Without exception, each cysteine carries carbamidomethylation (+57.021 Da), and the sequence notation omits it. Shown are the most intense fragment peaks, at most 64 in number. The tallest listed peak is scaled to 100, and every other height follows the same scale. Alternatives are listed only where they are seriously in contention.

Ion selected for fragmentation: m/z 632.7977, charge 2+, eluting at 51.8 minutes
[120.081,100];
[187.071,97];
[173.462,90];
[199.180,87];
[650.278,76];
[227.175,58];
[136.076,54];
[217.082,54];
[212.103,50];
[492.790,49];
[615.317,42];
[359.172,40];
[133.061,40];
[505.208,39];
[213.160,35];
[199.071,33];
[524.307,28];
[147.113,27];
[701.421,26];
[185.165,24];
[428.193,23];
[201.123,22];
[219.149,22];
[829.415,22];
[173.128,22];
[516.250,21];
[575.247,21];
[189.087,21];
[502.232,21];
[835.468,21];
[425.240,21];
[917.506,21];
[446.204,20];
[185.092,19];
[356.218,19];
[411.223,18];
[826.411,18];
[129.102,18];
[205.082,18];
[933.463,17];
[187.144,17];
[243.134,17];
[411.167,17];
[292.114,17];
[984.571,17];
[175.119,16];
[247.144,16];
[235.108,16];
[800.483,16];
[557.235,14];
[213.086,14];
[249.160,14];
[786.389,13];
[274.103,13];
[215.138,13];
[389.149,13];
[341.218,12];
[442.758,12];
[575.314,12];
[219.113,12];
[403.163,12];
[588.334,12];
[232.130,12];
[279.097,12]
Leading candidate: IIECVPNFSEG (low) or LIECVPNFSEG (low)
I/L variants: identical fragment masses.
Matched peaks (best match): imm F 120.081, y2-H2O 187.071, a2 199.180, y2 205.082, b2 227.175, y3-H2O 274.103, y3 292.114, b3 356.218, internal PNF 359.172, internal ECV 389.149, internal IEC 403.163, internal PNFS 446.204, internal IECV 502.232, b4 516.250, internal PNFSE 575.247, b5 615.317, y6 650.278, b7 826.411

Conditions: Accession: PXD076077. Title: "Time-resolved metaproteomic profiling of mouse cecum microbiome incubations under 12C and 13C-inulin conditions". The peptides come from proteins digested with trypsin. Instrument: Orbitrap Fusion; fragmentation: HCD.